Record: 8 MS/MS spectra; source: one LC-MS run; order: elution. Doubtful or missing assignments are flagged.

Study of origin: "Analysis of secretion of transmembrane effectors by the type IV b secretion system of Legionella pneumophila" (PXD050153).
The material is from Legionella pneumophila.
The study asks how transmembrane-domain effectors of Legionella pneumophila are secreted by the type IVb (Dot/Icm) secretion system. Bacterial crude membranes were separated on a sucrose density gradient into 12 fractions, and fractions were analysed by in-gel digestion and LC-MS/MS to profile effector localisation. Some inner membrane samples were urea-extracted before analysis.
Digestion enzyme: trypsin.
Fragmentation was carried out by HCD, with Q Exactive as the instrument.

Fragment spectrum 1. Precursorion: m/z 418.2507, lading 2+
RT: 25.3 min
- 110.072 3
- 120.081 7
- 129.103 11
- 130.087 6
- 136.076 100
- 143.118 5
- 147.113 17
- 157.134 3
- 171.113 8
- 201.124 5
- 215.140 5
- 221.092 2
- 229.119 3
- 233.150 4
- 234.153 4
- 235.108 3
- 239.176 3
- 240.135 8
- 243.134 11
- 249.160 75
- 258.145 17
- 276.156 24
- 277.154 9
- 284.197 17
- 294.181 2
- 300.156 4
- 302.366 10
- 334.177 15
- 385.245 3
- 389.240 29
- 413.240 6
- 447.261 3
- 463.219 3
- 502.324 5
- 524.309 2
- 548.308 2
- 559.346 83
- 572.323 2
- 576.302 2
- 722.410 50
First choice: LYGILEK, probability 0.99
Monoisotopic mass: 834.4851 Da; Mass error: +2.1 ppm; Bond coverage: 6 of 6; Observed mass: 834.487 Da; Stretches of unproven order: none
Interpreted peaks:
- 110.072 3 ?
- 120.081 7 ?
- 129.103 11 y1-H2O
- 130.087 6 y1-NH3
- 136.076 100 immonium Y
- 143.118 5 int. GI-CO
- 147.113 17 y1
- 157.134 3 ?
- 171.113 8 int. GI
- 201.124 5 ?
- 215.140 5 int. LE-CO
- 221.092 2 int. YG
- 229.119 3 ?
- 233.150 4 ?
- 234.153 4 ?
- 235.108 3 ?
- 239.176 3 ?
- 240.135 8 ?
- 243.134 11 int. LE
- 249.160 75 a2
- 258.145 17 y2-H2O
- 276.156 24 y2
- 277.154 9 b2
- 284.197 17 int. GIL
- 294.181 2 ?
- 300.156 4 ?
- 302.366 10 ?
- 334.177 15 b3
- 385.245 3 ?
- 389.240 29 y3
- 413.240 6 int. GILE
- 447.261 3 b4
- 463.219 3 ?
- 502.324 5 y4
- 524.309 2 ?
- 548.308 2 ?
- 559.346 83 y5
- 572.323 2 ?
- 576.302 2 ?
- 722.410 50 y6

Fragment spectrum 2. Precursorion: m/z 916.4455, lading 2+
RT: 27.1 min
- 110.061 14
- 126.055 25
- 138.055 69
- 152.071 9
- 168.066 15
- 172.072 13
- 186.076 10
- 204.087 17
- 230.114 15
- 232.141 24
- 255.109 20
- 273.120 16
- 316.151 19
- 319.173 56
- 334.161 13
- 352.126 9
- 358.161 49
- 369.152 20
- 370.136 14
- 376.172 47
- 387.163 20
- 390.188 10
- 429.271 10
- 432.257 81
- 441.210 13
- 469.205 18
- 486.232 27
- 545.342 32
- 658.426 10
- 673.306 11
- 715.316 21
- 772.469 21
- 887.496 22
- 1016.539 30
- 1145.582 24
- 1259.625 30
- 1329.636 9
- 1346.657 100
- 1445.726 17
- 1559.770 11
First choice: NGTNVSNEEDNLILSGR, probability 0.99
Monoisotopic mass: 1830.8708 Da; Mass error: +3.1 ppm; Bond coverage: 14 of 16; Observed mass: 1830.876 Da; Stretches of unproven order: N1-G2, G16-R17
Interpreted peaks:
- 110.061 14 ?
- 126.055 25 ?
- 138.055 69 ?
- 152.071 9 ?
- 168.066 15 ?
- 172.072 13 b2
- 186.076 10 ?
- 204.087 17 ?
- 230.114 15 ?
- 232.141 24 y2
- 255.109 20 b3-H2O
- 273.120 16 b3
- 316.151 19 ?
- 319.173 56 y3
- 334.161 13 ?
- 352.126 9 ?
- 358.161 49 ?
- 369.152 20 b4-H2O
- 370.136 14 b4-NH3
- 376.172 47 ?
- 387.163 20 b4
- 390.188 10 ?
- 429.271 10 ?
- 432.257 81 y4
- 441.210 13 ?
- 469.205 18 b5-NH3
- 486.232 27 b5
- 545.342 32 y5
- 658.426 10 y6
- 673.306 11 ?
- 715.316 21 ?
- 772.469 21 y7
- 887.496 22 y8
- 1016.539 30 y9
- 1145.582 24 y10
- 1259.625 30 y11
- 1329.636 9 y12-NH3
- 1346.657 100 y12
- 1445.726 17 y13
- 1559.770 11 y14

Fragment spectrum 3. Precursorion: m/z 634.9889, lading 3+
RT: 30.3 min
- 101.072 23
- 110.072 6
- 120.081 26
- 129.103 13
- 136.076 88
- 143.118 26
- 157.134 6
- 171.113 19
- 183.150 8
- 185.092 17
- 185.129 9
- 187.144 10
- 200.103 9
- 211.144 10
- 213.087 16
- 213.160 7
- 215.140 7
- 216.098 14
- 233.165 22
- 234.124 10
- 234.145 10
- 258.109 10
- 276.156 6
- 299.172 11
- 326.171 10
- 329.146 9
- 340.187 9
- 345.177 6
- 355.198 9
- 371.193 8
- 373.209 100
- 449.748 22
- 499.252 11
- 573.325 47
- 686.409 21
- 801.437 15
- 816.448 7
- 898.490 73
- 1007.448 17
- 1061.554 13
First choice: GLQEAQSQYPDLPIESK, probability 0.99
Monoisotopic mass: 1901.9371 Da; Mass error: +4.1 ppm; Bond coverage: 9 of 16; Observed mass: 1901.945 Da; Stretches of unproven order: G1-L2, E4-A5, Q6-Q8, P13-E15, S16-K17
Interpreted peaks:
- 101.072 23 immonium Q
- 110.072 6 ?
- 120.081 26 ?
- 129.103 13 y1-H2O
- 136.076 88 immonium Y
- 143.118 26 a2
- 157.134 6 ?
- 171.113 19 b2
- 183.150 8 int. LP-CO
- 185.092 17 int. PD-CO
- 185.129 9 ?
- 187.144 10 ?
- 200.103 9 int. AQ
- 211.144 10 int. LP
- 213.087 16 int. PD
- 213.160 7 ?
- 215.140 7 ?
- 216.098 14 int. QS
- 233.165 22 ?
- 234.124 10 ?
- 234.145 10 y2
- 258.109 10 int. QE
- 276.156 6 ?
- 299.172 11 b3
- 326.171 10 int. PDL
- 329.146 9 int. QEA
- 340.187 9 int. PIE
- 345.177 6 y3-H2O
- 355.198 9 ?
- 371.193 8 int. LQE
- 373.209 100 ?
- 449.748 22 y8^2
- 499.252 11 b5
- 573.325 47 y5
- 686.409 21 y6
- 801.437 15 y7
- 816.448 7 ?
- 898.490 73 y8
- 1007.448 17 ?
- 1061.554 13 y9

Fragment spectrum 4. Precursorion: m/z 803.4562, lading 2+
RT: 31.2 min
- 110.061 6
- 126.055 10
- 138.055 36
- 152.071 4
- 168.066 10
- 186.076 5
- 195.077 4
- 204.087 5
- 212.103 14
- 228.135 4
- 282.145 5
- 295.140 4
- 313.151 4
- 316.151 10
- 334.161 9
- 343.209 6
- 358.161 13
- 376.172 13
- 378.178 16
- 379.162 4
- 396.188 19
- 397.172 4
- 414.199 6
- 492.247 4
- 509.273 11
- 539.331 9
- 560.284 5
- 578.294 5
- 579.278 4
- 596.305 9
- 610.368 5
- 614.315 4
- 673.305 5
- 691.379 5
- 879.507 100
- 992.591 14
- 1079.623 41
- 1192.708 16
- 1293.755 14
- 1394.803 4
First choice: NPTTISLPTAAPVPAR, probability 0.99
Monoisotopic mass: 1604.8886 Da; Mass error: +5.8 ppm; Bond coverage: 9 of 15; Observed mass: 1604.898 Da; Stretches of unproven order: N1-P2, P8-A10, P12-V13, P14-R16
Interpreted peaks:
- 110.061 6 ?
- 126.055 10 ?
- 138.055 36 ?
- 152.071 4 ?
- 168.066 10 ?
- 186.076 5 ?
- 195.077 4 b2-NH3
- 204.087 5 ?
- 212.103 14 b2
- 228.135 4 ?
- 282.145 5 ?
- 295.140 4 b3-H2O
- 313.151 4 b3
- 316.151 10 ?
- 334.161 9 ?
- 343.209 6 y3
- 358.161 13 ?
- 376.172 13 ?
- 378.178 16 ?
- 379.162 4 ?
- 396.188 19 b4-H2O
- 397.172 4 b4-NH3
- 414.199 6 b4
- 492.247 4 ?
- 509.273 11 b5-H2O
- 539.331 9 y5
- 560.284 5 ?
- 578.294 5 ?
- 579.278 4 ?
- 596.305 9 b6-H2O
- 610.368 5 y6
- 614.315 4 b6
- 673.305 5 ?
- 691.379 5 ?
- 879.507 100 y9
- 992.591 14 y10
- 1079.623 41 y11
- 1192.708 16 y12
- 1293.755 14 y13
- 1394.803 4 y14

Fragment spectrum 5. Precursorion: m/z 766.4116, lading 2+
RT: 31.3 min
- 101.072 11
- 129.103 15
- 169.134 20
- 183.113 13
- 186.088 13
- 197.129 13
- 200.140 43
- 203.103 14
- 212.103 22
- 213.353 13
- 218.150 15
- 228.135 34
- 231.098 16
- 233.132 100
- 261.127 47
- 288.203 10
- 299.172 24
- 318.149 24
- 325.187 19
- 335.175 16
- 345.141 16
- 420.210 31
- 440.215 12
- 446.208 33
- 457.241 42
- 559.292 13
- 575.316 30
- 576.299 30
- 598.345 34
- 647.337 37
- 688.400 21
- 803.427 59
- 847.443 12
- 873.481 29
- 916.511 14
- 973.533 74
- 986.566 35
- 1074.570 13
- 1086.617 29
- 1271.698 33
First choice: M(+15.99)IGQLGLGVAGVSDAK, probability 0.99
Monoisotopic mass: 1530.8076 Da; Mass error: +0.7 ppm; Bond coverage: 10 of 15; Observed mass: 1530.809 Da; Stretches of unproven order: M1-I2, G8-V9, G11-V12, S13-D14, A15-K16
Interpreted peaks:
- 101.072 11 immonium Q
- 129.103 15 y1-H2O
- 169.134 20 ?
- 183.113 13 ?
- 186.088 13 int. GQ
- 197.129 13 b2-CH4SO
- 200.140 43 y2-H2O
- 203.103 14 ?
- 212.103 22 ?
- 213.353 13 ?
- 218.150 15 y2
- 228.135 34 int. GLG
- 231.098 16 ?
- 233.132 100 a2
- 261.127 47 b2
- 288.203 10 ?
- 299.172 24 int. IGQ
- 318.149 24 b3
- 325.187 19 ?
- 335.175 16 ?
- 345.141 16 ?
- 420.210 31 y4
- 440.215 12 ?
- 446.208 33 b4
- 457.241 42 ?
- 559.292 13 b5
- 575.316 30 ?
- 576.299 30 y6
- 598.345 34 ?
- 647.337 37 y7
- 688.400 21 ?
- 803.427 59 y9
- 847.443 12 ?
- 873.481 29 ?
- 916.511 14 y10
- 973.533 74 y11
- 986.566 35 ?
- 1074.570 13 ?
- 1086.617 29 y12
- 1271.698 33 y14

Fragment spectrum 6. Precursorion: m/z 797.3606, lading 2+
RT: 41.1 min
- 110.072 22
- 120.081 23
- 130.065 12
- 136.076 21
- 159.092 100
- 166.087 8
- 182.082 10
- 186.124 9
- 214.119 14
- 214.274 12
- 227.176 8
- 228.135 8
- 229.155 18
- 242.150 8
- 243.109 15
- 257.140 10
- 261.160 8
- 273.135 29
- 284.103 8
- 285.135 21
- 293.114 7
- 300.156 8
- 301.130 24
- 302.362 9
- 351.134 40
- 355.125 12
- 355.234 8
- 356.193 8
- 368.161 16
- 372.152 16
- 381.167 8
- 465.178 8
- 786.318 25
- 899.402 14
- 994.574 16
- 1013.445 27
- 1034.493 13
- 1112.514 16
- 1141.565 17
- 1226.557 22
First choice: (-17.03)-QGYEVEDNWLTTR, probability 0.60 / other, probability 0.40
Observed mass: 1592.707 Da
Interpreted peaks:
- 110.072 22 ?
- 120.081 23 ?
- 130.065 12 ?
- 136.076 21 immonium Y
- 159.092 100 immonium W
- 166.087 8 ?
- 182.082 10 ?
- 186.124 9 ?
- 214.119 14 ?
- 214.274 12 ?
- 227.176 8 ?
- 228.135 8 ?
- 229.155 18 ?
- 242.150 8 ?
- 243.109 15 ?
- 257.140 10 ?
- 261.160 8 ?
- 273.135 29 ?
- 284.103 8 ?
- 285.135 21 ?
- 293.114 7 ?
- 300.156 8 ?
- 301.130 24 ?
- 302.362 9 ?
- 351.134 40 ?
- 355.125 12 ?
- 355.234 8 ?
- 356.193 8 ?
- 368.161 16 ?
- 372.152 16 ?
- 381.167 8 ?
- 465.178 8 ?
- 786.318 25 ?
- 899.402 14 ?
- 994.574 16 ?
- 1013.445 27 ?
- 1034.493 13 y8
- 1112.514 16 ?
- 1141.565 17 ?
- 1226.557 22 ?

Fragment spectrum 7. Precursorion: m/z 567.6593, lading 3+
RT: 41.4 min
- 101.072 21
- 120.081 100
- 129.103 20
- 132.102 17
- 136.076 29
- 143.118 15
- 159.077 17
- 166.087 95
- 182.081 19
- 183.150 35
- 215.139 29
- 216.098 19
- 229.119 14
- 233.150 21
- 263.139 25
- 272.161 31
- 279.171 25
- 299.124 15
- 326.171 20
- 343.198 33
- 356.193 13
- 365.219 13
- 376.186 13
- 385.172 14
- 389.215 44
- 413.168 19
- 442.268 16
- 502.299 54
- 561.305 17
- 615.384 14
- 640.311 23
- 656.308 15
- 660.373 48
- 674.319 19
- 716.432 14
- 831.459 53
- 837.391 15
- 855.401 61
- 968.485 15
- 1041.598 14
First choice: GKDIFVPIDTIIGGQK, probability 0.90
Monoisotopic mass: 1699.9509 Da; Mass error: +3.1 ppm; Bond coverage: 7 of 15; Observed mass: 1699.956 Da; Stretches of unproven order: G1-F5, P7-I8, G13-K16
Interpreted peaks:
- 101.072 21 immonium Q
- 120.081 100 immonium F
- 129.103 20 y1-H2O
- 132.102 17 ?
- 136.076 29 ?
- 143.118 15 ?
- 159.077 17 ?
- 166.087 95 ?
- 182.081 19 ?
- 183.150 35 ?
- 215.139 29 ?
- 216.098 19 ?
- 229.119 14 ?
- 233.150 21 ?
- 263.139 25 ?
- 272.161 31 ?
- 279.171 25 ?
- 299.124 15 ?
- 326.171 20 int. PID
- 343.198 33 ?
- 356.193 13 int. IGGQ
- 365.219 13 ?
- 376.186 13 int. DIF
- 385.172 14 ?
- 389.215 44 y4
- 413.168 19 ?
- 442.268 16 ?
- 502.299 54 y5
- 561.305 17 b5
- 615.384 14 y6
- 640.311 23 ?
- 656.308 15 ?
- 660.373 48 b6
- 674.319 19 ?
- 716.432 14 y7
- 831.459 53 y8
- 837.391 15 ?
- 855.401 61 ?
- 968.485 15 ?
- 1041.598 14 y10

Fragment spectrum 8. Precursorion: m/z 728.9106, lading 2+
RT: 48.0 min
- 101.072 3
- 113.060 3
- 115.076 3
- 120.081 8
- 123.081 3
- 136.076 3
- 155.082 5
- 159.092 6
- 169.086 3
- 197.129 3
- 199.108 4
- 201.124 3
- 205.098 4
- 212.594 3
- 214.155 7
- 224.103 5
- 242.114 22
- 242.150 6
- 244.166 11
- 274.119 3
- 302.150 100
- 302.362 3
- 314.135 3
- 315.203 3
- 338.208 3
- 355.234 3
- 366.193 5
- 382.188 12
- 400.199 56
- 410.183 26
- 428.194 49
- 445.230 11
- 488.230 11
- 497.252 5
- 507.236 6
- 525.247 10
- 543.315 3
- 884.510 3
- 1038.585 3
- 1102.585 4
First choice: QLIAM(+15.99)DLLDLAPK, probability 0.90
Monoisotopic mass: 1455.8007 Da; Mass error: +4.1 ppm; Bond coverage: 6 of 12; Observed mass: 1455.807 Da; Stretches of unproven order: Q1-L2, A4-M5, D6-L8, D9-L10, P12-K13
Interpreted peaks:
- 101.072 3 a1
- 113.060 3 ?
- 115.076 3 ?
- 120.081 8 ?
- 123.081 3 ?
- 136.076 3 ?
- 155.082 5 ?
- 159.092 6 ?
- 169.086 3 ?
- 197.129 3 ?
- 199.108 4 ?
- 201.124 3 ?
- 205.098 4 ?
- 212.594 3 ?
- 214.155 7 a2
- 224.103 5 ?
- 242.114 22 ?
- 242.150 6 b2
- 244.166 11 y2
- 274.119 3 ?
- 302.150 100 ?
- 302.362 3 ?
- 314.135 3 ?
- 315.203 3 y3
- 338.208 3 b3-NH3
- 355.234 3 b3
- 366.193 5 ?
- 382.188 12 ?
- 400.199 56 ?
- 410.183 26 ?
- 428.194 49 ?
- 445.230 11 ?
- 488.230 11 ?
- 497.252 5 ?
- 507.236 6 ?
- 525.247 10 ?
- 543.315 3 y5
- 884.510 3 y8
- 1038.585 3 y10-CH4SO
- 1102.585 4 y10